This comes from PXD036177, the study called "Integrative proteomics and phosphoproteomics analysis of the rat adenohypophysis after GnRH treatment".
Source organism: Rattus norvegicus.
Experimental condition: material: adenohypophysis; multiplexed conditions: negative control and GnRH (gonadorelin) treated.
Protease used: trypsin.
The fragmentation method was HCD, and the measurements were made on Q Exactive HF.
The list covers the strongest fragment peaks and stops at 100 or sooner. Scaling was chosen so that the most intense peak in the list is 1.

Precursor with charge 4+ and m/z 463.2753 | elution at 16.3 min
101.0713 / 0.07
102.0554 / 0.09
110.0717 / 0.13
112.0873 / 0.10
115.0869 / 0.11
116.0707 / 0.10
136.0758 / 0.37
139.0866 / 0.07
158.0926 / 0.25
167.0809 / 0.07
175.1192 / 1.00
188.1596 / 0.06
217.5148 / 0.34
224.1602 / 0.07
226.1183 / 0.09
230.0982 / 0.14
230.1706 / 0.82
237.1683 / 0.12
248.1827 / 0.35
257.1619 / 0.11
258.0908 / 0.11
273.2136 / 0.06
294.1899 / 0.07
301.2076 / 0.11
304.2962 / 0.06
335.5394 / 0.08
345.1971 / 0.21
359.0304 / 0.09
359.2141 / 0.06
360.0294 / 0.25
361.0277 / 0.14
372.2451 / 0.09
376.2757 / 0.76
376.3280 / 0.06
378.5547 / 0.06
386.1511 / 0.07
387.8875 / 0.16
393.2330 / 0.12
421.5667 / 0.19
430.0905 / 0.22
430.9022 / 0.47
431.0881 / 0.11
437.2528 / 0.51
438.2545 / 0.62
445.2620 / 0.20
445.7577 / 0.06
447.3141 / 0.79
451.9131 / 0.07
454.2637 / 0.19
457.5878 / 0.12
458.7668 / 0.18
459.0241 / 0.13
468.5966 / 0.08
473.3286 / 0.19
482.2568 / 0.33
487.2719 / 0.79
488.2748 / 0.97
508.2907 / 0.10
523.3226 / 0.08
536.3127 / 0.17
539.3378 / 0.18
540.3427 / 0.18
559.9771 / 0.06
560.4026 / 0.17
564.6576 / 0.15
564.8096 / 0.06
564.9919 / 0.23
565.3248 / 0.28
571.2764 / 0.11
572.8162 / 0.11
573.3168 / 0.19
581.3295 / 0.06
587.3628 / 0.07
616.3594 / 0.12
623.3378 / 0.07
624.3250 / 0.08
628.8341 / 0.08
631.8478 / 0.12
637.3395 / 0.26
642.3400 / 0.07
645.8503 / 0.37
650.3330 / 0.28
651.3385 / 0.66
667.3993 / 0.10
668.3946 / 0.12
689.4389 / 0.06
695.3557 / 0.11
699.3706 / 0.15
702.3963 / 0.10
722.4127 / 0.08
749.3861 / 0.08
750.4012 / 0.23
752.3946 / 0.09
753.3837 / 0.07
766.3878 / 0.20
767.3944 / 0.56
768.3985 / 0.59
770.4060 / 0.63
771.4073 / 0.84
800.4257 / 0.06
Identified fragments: imm. E = 102.0554, imm. R-NH3 = 112.0873, y2^2+ = 224.1602, tag ion = 230.1706, y1 = 376.2757, b5^3+ = 387.8875, b6^3+ = 430.9022, y2 = 447.3141, precursor-H2O^4+ = 458.7668, precursor-NH3^4+ = 459.0241, b7^3+ = 468.5966, b4-NH3^2+ = 508.2907, y3 = 560.4026, b5-NH3^2+ = 572.8162, b5^2+ = 581.3295, b6-NH3^2+ = 637.3395, b6^2+ = 645.8503, y4 = 689.4389, b7^2+ = 702.3963
Candidate peptides:
  (tmt)-RK(tmt)C(cam)EEEIAK(tmt) (more likely than not)
Observed mass: 1849.072 Da